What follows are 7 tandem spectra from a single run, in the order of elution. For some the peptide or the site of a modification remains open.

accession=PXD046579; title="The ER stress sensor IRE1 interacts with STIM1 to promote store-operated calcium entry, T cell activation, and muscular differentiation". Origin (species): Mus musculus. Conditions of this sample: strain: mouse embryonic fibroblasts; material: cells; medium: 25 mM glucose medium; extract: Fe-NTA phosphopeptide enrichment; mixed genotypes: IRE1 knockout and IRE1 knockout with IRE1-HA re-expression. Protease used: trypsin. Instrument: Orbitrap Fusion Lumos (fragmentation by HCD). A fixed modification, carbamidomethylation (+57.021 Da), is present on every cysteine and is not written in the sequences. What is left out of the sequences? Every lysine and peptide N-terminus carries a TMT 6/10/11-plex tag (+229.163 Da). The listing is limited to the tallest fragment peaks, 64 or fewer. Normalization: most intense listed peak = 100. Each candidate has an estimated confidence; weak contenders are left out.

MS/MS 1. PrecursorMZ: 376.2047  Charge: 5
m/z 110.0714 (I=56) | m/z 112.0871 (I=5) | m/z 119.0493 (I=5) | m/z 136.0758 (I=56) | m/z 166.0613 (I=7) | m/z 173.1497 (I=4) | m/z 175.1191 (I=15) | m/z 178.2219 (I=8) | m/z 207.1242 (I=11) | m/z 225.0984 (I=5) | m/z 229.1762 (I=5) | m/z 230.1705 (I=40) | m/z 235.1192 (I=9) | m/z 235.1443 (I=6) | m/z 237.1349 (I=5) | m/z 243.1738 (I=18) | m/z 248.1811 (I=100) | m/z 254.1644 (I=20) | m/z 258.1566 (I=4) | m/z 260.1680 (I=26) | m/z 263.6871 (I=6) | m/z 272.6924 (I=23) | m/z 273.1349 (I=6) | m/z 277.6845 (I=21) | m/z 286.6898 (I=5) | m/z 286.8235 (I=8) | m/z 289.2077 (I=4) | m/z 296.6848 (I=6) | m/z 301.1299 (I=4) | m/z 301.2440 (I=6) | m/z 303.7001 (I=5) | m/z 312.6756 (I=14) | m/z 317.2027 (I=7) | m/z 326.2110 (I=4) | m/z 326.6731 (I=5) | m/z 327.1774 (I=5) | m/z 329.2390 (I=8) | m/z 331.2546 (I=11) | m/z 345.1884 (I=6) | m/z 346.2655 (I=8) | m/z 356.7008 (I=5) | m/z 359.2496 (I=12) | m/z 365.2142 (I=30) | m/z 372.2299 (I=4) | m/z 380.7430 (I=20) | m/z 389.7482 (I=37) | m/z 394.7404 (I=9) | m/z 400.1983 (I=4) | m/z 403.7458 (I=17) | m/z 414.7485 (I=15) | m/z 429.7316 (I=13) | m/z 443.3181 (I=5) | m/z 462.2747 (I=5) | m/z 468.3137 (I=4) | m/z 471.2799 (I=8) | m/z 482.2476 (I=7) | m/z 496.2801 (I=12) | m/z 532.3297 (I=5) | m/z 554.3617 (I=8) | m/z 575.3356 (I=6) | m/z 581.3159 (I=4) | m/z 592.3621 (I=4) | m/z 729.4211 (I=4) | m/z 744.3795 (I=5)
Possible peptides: not identified

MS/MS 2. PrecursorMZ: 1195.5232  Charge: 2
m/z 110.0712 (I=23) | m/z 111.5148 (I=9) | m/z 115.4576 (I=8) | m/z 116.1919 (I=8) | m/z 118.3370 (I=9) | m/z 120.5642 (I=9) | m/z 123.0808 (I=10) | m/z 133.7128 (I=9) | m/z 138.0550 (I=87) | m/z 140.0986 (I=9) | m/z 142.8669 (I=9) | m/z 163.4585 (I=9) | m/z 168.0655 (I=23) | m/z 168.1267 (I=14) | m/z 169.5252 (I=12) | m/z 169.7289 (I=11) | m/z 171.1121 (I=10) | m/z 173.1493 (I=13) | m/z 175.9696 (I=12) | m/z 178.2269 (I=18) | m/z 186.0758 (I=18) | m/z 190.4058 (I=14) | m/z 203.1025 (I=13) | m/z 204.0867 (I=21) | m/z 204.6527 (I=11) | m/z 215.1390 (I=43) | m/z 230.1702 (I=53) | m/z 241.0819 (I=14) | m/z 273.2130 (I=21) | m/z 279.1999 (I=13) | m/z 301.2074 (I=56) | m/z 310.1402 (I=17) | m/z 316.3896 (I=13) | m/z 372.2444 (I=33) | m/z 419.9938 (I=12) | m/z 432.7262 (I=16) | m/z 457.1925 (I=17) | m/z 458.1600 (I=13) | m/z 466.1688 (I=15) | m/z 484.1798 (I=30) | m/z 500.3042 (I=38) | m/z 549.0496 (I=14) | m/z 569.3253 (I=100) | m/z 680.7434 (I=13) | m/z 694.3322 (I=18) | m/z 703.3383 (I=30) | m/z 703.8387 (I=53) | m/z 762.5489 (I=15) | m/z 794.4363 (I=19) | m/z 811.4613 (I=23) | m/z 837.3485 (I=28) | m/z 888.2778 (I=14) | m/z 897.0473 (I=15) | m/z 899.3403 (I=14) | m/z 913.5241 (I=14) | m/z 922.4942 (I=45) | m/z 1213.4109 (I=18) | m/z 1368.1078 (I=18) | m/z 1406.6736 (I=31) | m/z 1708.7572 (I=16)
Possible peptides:
- AAQS(ph)PQQHSSGDPTEEESPV | 0.90
Modifications: phosphorylation on S4; Formula: C92[13C]4H150N26[15N]O42P; Calculated monoisotopic mass: 2389.0274 Da
Peak identities:
m/z 110.0712 (I=23) = imm. H | m/z 111.5148 (I=9) = n/a | m/z 115.4576 (I=8) = n/a | m/z 116.1919 (I=8) = n/a | m/z 118.3370 (I=9) = n/a | m/z 120.5642 (I=9) = n/a | m/z 123.0808 (I=10) = n/a | m/z 133.7128 (I=9) = n/a | m/z 138.0550 (I=87) = n/a | m/z 140.0986 (I=9) = n/a | m/z 142.8669 (I=9) = n/a | m/z 163.4585 (I=9) = n/a | m/z 168.0655 (I=23) = n/a | m/z 168.1267 (I=14) = n/a | m/z 169.5252 (I=12) = n/a | m/z 169.7289 (I=11) = n/a | m/z 171.1121 (I=10) = n/a | m/z 173.1493 (I=13) = n/a | m/z 175.9696 (I=12) = n/a | m/z 178.2269 (I=18) = n/a | m/z 186.0758 (I=18) = n/a | m/z 190.4058 (I=14) = n/a | m/z 203.1025 (I=13) = n/a | m/z 204.0867 (I=21) = n/a | m/z 204.6527 (I=11) = n/a | m/z 215.1390 (I=43) = y2 | m/z 230.1702 (I=53) = cleaved tag | m/z 241.0819 (I=14) = n/a | m/z 273.2130 (I=21) = a1 | m/z 279.1999 (I=13) = n/a | m/z 301.2074 (I=56) = b1 | m/z 310.1402 (I=17) = n/a | m/z 316.3896 (I=13) = n/a | m/z 372.2444 (I=33) = b2 | m/z 419.9938 (I=12) = n/a | m/z 432.7262 (I=16) = n/a | m/z 457.1925 (I=17) = internal PTEE | m/z 458.1600 (I=13) = n/a | m/z 466.1688 (I=15) = n/a | m/z 484.1798 (I=30) = n/a | m/z 500.3042 (I=38) = b3 | m/z 549.0496 (I=14) = n/a | m/z 569.3253 (I=100) = b4-H3PO4 | m/z 680.7434 (I=13) = n/a | m/z 694.3322 (I=18) = n/a | m/z 703.3383 (I=30) = b12-H3PO4²⁺ | m/z 703.8387 (I=53) = n/a | m/z 762.5489 (I=15) = n/a | m/z 794.4363 (I=19) = b6-H3PO4 | m/z 811.4613 (I=23) = n/a | m/z 837.3485 (I=28) = n/a | m/z 888.2778 (I=14) = n/a | m/z 897.0473 (I=15) = n/a | m/z 899.3403 (I=14) = n/a | m/z 913.5241 (I=14) = n/a | m/z 922.4942 (I=45) = b7-H3PO4 | m/z 1213.4109 (I=18) = n/a | m/z 1368.1078 (I=18) = n/a | m/z 1406.6736 (I=31) = n/a | m/z 1708.7572 (I=16) = n/a

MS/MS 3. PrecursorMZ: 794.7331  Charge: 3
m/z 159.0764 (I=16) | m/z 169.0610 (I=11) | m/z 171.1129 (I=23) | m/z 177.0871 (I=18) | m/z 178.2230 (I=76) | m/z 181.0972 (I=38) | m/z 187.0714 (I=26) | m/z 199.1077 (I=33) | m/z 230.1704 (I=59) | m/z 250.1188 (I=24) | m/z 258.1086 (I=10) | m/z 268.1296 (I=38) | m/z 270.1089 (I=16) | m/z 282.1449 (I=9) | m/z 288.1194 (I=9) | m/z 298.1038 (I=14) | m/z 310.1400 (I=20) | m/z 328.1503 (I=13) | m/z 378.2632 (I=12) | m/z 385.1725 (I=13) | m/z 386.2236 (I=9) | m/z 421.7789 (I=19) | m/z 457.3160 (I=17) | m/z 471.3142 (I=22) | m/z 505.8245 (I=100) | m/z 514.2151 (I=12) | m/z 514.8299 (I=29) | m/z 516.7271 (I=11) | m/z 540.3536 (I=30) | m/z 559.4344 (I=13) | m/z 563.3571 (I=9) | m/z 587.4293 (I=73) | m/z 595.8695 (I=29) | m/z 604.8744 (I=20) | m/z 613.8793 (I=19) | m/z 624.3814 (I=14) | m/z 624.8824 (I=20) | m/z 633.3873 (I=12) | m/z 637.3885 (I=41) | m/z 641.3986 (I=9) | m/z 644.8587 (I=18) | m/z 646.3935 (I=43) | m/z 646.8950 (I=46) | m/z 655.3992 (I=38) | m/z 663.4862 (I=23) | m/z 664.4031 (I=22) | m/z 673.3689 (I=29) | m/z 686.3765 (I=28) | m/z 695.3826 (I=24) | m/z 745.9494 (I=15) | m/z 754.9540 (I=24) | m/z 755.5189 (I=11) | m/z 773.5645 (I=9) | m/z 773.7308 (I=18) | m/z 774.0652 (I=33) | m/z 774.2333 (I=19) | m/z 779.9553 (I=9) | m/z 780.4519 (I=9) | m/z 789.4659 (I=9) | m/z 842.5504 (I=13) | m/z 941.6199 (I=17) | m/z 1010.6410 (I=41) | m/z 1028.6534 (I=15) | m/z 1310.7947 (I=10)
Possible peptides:
- KPASVSPTT(ph)PTSPTEGEAS | 0.45
- KPASVSPTTPTS(ph)PTEGEAS | 0.40
- KPASVSPT(ph)TPTSPTEGEAS | 0.10
- KPASVSPTTPT(ph)SPTEGEAS | 0.05
Peak identities under the best match:
m/z 159.0764 (I=16) = y2-H2O | m/z 169.0610 (I=11) = n/a | m/z 171.1129 (I=23) = n/a | m/z 177.0871 (I=18) = y2 | m/z 178.2230 (I=76) = n/a | m/z 181.0972 (I=38) = n/a | m/z 187.0714 (I=26) = n/a | m/z 199.1077 (I=33) = n/a | m/z 230.1704 (I=59) = cleaved tag | m/z 250.1188 (I=24) = n/a | m/z 258.1086 (I=10) = internal GEA | m/z 268.1296 (I=38) = n/a | m/z 270.1089 (I=16) = n/a | m/z 282.1449 (I=9) = n/a | m/z 288.1194 (I=9) = y3-H2O | m/z 298.1038 (I=14) = n/a | m/z 310.1400 (I=20) = internal PTE-H2O | m/z 328.1503 (I=13) = internal PTE | m/z 378.2632 (I=12) = b3²⁺ | m/z 385.1725 (I=13) = internal PTEG | m/z 386.2236 (I=9) = n/a | m/z 421.7789 (I=19) = b4²⁺ | m/z 457.3160 (I=17) = n/a | m/z 471.3142 (I=22) = b5²⁺ | m/z 505.8245 (I=100) = b6-H2O²⁺ | m/z 514.2151 (I=12) = internal PTEGE | m/z 514.8299 (I=29) = b6²⁺ | m/z 516.7271 (I=11) = n/a | m/z 540.3536 (I=30) = n/a | m/z 559.4344 (I=13) = a1 | m/z 563.3571 (I=9) = b7²⁺ | m/z 587.4293 (I=73) = b1 | m/z 595.8695 (I=29) = n/a | m/z 604.8744 (I=20) = b8-H2O²⁺ | m/z 613.8793 (I=19) = b8²⁺ | m/z 624.3814 (I=14) = n/a | m/z 624.8824 (I=20) = n/a | m/z 633.3873 (I=12) = n/a | m/z 637.3885 (I=41) = n/a | m/z 641.3986 (I=9) = n/a | m/z 644.8587 (I=18) = n/a | m/z 646.3935 (I=43) = n/a | m/z 646.8950 (I=46) = n/a | m/z 655.3992 (I=38) = b9-H3PO4²⁺ | m/z 663.4862 (I=23) = n/a | m/z 664.4031 (I=22) = n/a | m/z 673.3689 (I=29) = n/a | m/z 686.3765 (I=28) = n/a | m/z 695.3826 (I=24) = b9-H2O²⁺ | m/z 745.9494 (I=15) = n/a | m/z 754.9540 (I=24) = n/a | m/z 755.5189 (I=11) = b3 | m/z 773.5645 (I=9) = n/a | m/z 773.7308 (I=18) = n/a | m/z 774.0652 (I=33) = n/a | m/z 774.2333 (I=19) = n/a | m/z 779.9553 (I=9) = n/a | m/z 780.4519 (I=9) = n/a | m/z 789.4659 (I=9) = n/a | m/z 842.5504 (I=13) = b4 | m/z 941.6199 (I=17) = b5 | m/z 1010.6410 (I=41) = b6-H2O | m/z 1028.6534 (I=15) = b6 | m/z 1310.7947 (I=10) = n/a

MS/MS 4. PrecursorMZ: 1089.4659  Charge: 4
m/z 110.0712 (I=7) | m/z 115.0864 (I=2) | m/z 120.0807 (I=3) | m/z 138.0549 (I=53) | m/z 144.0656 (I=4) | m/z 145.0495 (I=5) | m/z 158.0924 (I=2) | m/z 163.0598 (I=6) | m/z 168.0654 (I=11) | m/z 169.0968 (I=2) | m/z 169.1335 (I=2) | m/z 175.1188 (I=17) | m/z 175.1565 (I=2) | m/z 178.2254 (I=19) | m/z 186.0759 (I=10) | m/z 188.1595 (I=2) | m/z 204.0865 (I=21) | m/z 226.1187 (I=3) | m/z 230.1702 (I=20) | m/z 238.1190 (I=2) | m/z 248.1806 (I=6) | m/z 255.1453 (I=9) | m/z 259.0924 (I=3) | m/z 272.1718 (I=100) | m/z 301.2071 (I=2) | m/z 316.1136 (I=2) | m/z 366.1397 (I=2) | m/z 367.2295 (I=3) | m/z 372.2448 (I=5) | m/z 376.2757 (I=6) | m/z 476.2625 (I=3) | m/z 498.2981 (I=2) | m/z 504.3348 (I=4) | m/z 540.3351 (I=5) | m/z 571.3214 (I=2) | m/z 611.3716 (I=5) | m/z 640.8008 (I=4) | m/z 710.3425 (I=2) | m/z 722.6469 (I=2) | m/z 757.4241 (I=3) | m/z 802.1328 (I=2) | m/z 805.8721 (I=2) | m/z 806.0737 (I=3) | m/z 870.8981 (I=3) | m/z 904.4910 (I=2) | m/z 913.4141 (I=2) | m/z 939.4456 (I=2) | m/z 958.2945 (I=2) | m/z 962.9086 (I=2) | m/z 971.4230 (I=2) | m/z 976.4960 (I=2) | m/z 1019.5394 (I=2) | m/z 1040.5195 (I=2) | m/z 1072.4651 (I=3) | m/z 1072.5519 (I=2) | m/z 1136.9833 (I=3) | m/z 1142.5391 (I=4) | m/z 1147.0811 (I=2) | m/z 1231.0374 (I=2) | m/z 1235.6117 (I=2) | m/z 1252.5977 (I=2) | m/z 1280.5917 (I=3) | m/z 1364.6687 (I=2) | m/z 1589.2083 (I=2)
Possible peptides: no confident match

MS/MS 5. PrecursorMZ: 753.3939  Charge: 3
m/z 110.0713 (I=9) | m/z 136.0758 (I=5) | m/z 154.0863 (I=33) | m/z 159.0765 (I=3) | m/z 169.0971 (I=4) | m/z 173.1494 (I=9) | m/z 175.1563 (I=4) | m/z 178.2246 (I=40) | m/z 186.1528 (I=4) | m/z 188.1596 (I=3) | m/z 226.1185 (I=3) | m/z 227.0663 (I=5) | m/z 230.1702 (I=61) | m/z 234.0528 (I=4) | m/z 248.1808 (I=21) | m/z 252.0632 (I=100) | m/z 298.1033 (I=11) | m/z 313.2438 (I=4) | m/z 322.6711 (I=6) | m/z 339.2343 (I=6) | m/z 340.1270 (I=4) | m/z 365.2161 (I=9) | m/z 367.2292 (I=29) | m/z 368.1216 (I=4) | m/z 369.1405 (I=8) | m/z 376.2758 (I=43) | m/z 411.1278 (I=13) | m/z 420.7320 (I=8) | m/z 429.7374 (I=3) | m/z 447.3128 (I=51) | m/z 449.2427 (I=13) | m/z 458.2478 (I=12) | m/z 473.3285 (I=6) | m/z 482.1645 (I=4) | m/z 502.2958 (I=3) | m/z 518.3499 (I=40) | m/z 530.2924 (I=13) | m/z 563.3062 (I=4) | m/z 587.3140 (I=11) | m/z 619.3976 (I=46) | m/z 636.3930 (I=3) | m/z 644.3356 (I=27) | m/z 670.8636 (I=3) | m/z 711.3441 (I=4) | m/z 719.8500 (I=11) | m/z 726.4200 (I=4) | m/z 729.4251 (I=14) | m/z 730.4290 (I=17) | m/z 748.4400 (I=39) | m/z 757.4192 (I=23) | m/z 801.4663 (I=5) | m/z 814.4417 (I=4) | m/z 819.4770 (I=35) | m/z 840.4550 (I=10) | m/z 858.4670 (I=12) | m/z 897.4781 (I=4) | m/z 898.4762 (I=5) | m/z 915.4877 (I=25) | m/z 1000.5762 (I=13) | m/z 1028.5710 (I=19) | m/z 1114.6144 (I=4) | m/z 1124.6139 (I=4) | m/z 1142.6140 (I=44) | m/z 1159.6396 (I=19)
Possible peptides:
- S(ph)VADELRAMSRNTAAK | 0.35
- SVADELRAMS(ph)RNTAAK | 0.15
- SVADELRAMSRNT(ph)AAK | 0.05
Peak identities under the best match:
m/z 110.0713 (I=9) = n/a | m/z 136.0758 (I=5) = n/a | m/z 154.0863 (I=33) = n/a | m/z 159.0765 (I=3) = n/a | m/z 169.0971 (I=4) = n/a | m/z 173.1494 (I=9) = n/a | m/z 175.1563 (I=4) = n/a | m/z 178.2246 (I=40) = n/a | m/z 186.1528 (I=4) = n/a | m/z 188.1596 (I=3) = n/a | m/z 226.1185 (I=3) = n/a | m/z 227.0663 (I=5) = n/a | m/z 230.1702 (I=61) = cleaved tag | m/z 234.0528 (I=4) = n/a | m/z 248.1808 (I=21) = n/a | m/z 252.0632 (I=100) = n/a | m/z 298.1033 (I=11) = n/a | m/z 313.2438 (I=4) = n/a | m/z 322.6711 (I=6) = n/a | m/z 339.2343 (I=6) = n/a | m/z 340.1270 (I=4) = n/a | m/z 365.2161 (I=9) = n/a | m/z 367.2292 (I=29) = n/a | m/z 368.1216 (I=4) = n/a | m/z 369.1405 (I=8) = n/a | m/z 376.2758 (I=43) = y1 | m/z 411.1278 (I=13) = n/a | m/z 420.7320 (I=8) = n/a | m/z 429.7374 (I=3) = n/a | m/z 447.3128 (I=51) = y2 | m/z 449.2427 (I=13) = n/a | m/z 458.2478 (I=12) = n/a | m/z 473.3285 (I=6) = n/a | m/z 482.1645 (I=4) = n/a | m/z 502.2958 (I=3) = n/a | m/z 518.3499 (I=40) = y3 | m/z 530.2924 (I=13) = n/a | m/z 563.3062 (I=4) = n/a | m/z 587.3140 (I=11) = n/a | m/z 619.3976 (I=46) = y4 | m/z 636.3930 (I=3) = n/a | m/z 644.3356 (I=27) = n/a | m/z 670.8636 (I=3) = n/a | m/z 711.3441 (I=4) = n/a | m/z 719.8500 (I=11) = n/a | m/z 726.4200 (I=4) = n/a | m/z 729.4251 (I=14) = n/a | m/z 730.4290 (I=17) = n/a | m/z 748.4400 (I=39) = n/a | m/z 757.4192 (I=23) = n/a | m/z 801.4663 (I=5) = n/a | m/z 814.4417 (I=4) = n/a | m/z 819.4770 (I=35) = n/a | m/z 840.4550 (I=10) = n/a | m/z 858.4670 (I=12) = n/a | m/z 897.4781 (I=4) = n/a | m/z 898.4762 (I=5) = n/a | m/z 915.4877 (I=25) = n/a | m/z 1000.5762 (I=13) = n/a | m/z 1028.5710 (I=19) = n/a | m/z 1114.6144 (I=4) = n/a | m/z 1124.6139 (I=4) = n/a | m/z 1142.6140 (I=44) = n/a | m/z 1159.6396 (I=19) = n/a

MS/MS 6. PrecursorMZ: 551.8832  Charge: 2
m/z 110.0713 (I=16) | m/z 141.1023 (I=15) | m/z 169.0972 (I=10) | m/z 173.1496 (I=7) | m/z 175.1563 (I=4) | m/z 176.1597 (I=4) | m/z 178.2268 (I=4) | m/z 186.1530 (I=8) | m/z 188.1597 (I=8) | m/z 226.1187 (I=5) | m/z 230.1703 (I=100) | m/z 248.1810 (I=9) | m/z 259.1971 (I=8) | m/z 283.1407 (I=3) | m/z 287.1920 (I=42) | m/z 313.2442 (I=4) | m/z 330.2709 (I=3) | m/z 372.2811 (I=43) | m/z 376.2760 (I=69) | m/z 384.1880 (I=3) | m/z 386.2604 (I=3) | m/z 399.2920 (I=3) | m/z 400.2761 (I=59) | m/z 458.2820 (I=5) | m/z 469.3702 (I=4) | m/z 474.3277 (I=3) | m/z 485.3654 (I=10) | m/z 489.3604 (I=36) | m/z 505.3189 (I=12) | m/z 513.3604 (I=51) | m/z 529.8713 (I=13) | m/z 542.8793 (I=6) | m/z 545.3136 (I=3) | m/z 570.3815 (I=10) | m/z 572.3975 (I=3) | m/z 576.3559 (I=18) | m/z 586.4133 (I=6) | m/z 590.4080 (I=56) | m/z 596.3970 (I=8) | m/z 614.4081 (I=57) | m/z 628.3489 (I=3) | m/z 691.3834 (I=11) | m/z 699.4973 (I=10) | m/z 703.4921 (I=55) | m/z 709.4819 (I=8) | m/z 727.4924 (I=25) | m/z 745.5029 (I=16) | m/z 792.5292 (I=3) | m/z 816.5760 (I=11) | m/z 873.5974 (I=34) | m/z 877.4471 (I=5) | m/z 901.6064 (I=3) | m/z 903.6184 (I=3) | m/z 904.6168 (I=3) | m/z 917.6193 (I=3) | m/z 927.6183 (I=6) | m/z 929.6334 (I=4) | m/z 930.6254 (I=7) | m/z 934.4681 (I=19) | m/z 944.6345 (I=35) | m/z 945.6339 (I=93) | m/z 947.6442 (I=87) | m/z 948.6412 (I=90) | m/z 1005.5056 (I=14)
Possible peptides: none found

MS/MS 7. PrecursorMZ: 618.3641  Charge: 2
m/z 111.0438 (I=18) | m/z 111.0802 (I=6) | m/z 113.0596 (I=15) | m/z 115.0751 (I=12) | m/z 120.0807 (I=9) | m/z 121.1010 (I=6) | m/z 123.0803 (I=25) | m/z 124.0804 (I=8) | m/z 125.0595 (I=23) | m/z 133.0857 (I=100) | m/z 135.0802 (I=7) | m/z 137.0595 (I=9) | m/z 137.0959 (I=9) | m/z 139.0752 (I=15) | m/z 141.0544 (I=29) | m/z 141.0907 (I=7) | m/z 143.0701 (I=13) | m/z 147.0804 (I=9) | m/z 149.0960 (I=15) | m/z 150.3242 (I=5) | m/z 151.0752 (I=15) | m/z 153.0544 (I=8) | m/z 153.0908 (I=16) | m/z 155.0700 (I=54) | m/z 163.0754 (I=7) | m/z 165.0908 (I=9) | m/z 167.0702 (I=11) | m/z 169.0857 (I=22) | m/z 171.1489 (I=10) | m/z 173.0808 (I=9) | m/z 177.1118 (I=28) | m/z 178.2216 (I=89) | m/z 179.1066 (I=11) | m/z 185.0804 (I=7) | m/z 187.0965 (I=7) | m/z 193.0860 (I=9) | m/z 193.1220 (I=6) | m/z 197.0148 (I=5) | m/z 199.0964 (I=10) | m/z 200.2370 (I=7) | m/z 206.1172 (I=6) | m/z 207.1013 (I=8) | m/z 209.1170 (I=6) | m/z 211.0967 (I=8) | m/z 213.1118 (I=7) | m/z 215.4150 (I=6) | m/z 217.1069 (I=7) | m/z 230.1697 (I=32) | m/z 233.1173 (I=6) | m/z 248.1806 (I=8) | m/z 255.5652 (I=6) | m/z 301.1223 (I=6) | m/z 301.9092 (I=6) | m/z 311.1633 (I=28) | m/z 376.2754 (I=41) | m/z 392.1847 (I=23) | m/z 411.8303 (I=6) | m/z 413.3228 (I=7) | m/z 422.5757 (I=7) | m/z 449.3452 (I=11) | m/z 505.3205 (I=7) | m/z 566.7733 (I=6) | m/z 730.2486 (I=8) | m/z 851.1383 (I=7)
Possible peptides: unidentified